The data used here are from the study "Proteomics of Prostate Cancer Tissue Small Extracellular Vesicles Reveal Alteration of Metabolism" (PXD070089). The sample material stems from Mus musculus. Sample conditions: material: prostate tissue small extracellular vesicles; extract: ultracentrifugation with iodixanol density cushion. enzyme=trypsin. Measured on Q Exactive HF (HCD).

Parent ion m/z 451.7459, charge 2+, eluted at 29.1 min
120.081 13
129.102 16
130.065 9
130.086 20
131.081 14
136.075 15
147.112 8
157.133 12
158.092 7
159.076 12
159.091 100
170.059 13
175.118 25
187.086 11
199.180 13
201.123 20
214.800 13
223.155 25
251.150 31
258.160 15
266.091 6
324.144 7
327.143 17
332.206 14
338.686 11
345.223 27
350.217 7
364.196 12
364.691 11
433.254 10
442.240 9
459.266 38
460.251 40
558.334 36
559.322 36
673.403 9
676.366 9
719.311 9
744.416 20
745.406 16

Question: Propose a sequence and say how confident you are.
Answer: GTWVNGLR (99%)

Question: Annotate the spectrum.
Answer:
m/z 175.12: y1
m/z 345.22: y3
m/z 459.27: y4
m/z 558.33: y5
m/z 744.42: y6
m/z 159.08: b2
m/z 158.09: y1-NH3
m/z 442.24: y4-NH3
m/z 364.20: y6-NH3++
m/z 327.14: b3-H2O
m/z 131.08: a2
m/z 159.09: Imm-W